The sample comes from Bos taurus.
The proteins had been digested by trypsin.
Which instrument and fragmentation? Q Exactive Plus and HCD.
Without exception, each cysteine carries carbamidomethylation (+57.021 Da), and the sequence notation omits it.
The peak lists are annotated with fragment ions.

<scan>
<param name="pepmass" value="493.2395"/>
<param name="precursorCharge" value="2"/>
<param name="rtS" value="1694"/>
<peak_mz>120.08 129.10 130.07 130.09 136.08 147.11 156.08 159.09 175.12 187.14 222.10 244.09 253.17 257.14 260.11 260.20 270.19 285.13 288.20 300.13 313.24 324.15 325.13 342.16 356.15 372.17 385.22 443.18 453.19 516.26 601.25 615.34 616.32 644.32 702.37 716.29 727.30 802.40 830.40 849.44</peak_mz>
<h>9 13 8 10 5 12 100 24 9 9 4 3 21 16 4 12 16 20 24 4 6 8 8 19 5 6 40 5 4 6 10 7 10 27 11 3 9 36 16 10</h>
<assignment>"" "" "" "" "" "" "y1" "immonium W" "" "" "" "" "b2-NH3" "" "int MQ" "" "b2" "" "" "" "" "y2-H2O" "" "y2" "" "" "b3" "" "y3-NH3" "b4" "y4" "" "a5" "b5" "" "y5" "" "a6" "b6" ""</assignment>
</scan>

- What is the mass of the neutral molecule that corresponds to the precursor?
  Computed: 984.464 Da. Method: (m/z − 1.00728) × 2.

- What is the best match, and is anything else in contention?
    IRDMQWH	98%